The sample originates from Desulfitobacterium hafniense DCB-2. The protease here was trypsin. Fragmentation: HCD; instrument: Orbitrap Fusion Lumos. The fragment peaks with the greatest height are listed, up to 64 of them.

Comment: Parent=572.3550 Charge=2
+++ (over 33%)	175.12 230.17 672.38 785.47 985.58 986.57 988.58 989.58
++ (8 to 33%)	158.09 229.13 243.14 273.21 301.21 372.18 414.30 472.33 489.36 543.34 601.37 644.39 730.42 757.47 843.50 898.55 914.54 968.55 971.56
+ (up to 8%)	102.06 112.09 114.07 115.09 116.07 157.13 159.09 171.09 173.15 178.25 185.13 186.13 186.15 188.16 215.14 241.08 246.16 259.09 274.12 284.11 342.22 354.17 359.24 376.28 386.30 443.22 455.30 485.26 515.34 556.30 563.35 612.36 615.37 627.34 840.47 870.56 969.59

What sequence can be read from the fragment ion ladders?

The neutral mass is 1142.695 Da for the 2+ precursor at m/z 572.3550.

Beginning at water plus a proton (19.018), read the y ions from the C-terminus:
y1 175.12: +156.10 = R
y2 246.16: +71.04 = A
y3 359.24: +113.08 = L/I
y4 472.33: +113.09 = L/I
y5 601.37: +129.04 = E
y6 730.42: +129.05 = E
y7 843.50: +113.08 = L/I
Gap from the last y ion to MH+: 300.20 = A with the terminal +229.16

b ladder (N-terminus first), start = proton (1.007):
b1 301.21: +300.20 = A with the terminal +229.16
b2 414.30: +113.09 = L/I
b3 543.34: +129.04 = E
b4 672.38: +129.04 = E
b5 785.47: +113.09 = L/I
b6 898.55: +113.08 = L/I
b7 969.59: +71.04 = A
MH+ minus water minus the last b ion: 156.10 = R

Matched to [TMT6plex]-AIEELLAR, 1142.686 Da calc. The ladders do not distinguish L from I.

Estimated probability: 99%
What each peak is: imm. E at 102.06; imm. R-NH3 at 112.09; int. LA-CO at 157.13; y1-NH3 at 158.09; y1 at 175.12; int. LA at 185.13; int. IE-CO at 215.14; y2-NH3 at 229.13; whole tag at 230.17; int. EE-H2O at 241.08; int. IE at 243.14; y2 at 246.16; int. EE at 259.09; a1 at 273.21; b1 at 301.21; y3-NH3 at 342.22; int. IEE-H2O at 354.17; y3 at 359.24; int. IEE at 372.18; a2 at 386.30; b2 at 414.30; y4-NH3 at 455.30; y4 at 472.33; int. IEEL at 485.26; a3 at 515.34; b3 at 543.34; precursor-H2O^2+ at 563.35; y5 at 601.37; a4 at 644.39; b4 at 672.38; y6 at 730.42; a5 at 757.47; b5 at 785.47; y7 at 843.50; a6 at 870.56; b6 at 898.55; b7 at 969.59